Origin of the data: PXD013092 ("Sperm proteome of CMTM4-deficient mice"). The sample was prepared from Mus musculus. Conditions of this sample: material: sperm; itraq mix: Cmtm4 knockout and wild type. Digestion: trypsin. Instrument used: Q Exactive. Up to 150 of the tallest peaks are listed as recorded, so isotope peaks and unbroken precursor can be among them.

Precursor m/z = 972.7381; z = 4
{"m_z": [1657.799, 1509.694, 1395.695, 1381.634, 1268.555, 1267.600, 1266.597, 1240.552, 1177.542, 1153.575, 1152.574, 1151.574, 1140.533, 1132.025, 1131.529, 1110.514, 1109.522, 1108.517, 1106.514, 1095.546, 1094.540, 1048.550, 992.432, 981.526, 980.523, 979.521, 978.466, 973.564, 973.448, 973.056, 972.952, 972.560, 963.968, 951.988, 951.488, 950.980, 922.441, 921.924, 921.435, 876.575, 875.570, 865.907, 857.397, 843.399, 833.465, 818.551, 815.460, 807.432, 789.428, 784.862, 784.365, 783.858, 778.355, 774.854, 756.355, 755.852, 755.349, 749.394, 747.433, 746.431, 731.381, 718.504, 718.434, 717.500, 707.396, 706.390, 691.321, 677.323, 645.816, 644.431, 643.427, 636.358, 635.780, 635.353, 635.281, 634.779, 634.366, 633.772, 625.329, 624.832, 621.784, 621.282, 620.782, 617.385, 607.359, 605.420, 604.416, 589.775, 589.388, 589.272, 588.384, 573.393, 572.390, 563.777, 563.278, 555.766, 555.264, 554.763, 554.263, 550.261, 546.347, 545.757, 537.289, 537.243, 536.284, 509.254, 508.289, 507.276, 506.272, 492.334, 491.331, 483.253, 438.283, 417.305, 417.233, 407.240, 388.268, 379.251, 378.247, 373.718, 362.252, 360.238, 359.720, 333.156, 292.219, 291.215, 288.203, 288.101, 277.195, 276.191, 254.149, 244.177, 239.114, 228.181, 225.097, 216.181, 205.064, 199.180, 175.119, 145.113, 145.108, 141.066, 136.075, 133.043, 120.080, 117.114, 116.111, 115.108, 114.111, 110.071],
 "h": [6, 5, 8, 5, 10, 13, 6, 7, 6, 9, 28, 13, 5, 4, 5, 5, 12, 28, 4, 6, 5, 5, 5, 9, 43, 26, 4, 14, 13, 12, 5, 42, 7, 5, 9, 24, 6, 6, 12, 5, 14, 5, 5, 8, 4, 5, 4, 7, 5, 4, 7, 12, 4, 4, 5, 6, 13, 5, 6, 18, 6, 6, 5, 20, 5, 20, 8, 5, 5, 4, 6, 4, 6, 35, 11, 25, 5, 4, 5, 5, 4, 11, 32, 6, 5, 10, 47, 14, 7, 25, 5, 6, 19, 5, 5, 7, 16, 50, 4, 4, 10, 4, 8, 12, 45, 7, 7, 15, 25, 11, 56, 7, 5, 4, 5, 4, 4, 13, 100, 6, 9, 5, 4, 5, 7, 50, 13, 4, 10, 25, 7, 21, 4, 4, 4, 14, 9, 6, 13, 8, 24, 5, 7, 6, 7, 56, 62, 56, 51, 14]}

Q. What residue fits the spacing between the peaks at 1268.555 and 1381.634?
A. gap=113.079; residue=leucine or isoleucine (L/I); residue mass=113.084

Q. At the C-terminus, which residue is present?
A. It is lysine (K).

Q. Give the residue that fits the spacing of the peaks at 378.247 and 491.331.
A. The residue mass of leucine or isoleucine (L/I) is 113.084, which matches the gap of 113.084.

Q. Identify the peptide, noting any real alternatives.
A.
1) [+144.1021]-K[+144.1021]EAESC[+57.0215]DC[+57.0215]LQGFQLTHSLGGGTGSGM[+15.9949]GTLLISK[+144.1021], probability 99%

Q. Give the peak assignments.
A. y1 291.215, y2 378.247, y3 491.331, y4 604.416, y5 717.500, y6 818.551, y7 875.570, y7(2+) 438.283, b1 417.305, b2 546.347, b3 617.385, b4 746.431, b4(2+) 373.718, b5 833.465, b5(2+) 417.233, b7 1108.517, b7(2+) 554.763, b8 1268.555, b8(2+) 634.779, b9 1381.634, b9(2+) 691.321, b10 1509.694, b10(2+) 755.349, b11(2+) 783.858, b12(2+) 857.397, b17(2+) 1140.533, y2-18 360.238, b7-18(2+) 545.757, b11-18(2+) 774.854, b17-18(2+) 1131.529, a3 589.388, a4 718.434, a8 1240.552, internal-GM[+15.9949] 205.064, internal-HS 225.097, internal-TH 239.114, internal-QGF 333.156, imm(H) 110.071, imm(F) 120.080, imm(C(cam)) 133.043, whole tag 145.108, reporter 114.111, reporter 115.108, reporter 116.111, reporter 117.114, y1+i 292.219, y2+i 379.251, y3+i 492.334, b7(2+)+i 555.264, b7(2+)+2i 555.766, y4+i 605.420, b8(2+)+i 635.281, b8(2+)+2i 635.780, y5+i 718.504, b4+i 747.433, b10(2+)+i 755.852, b10(2+)+2i 756.355, b11(2+)+i 784.365, b11(2+)+2i 784.862, y7+i 876.575, b7+i 1109.522, b17-18(2+)+i 1132.025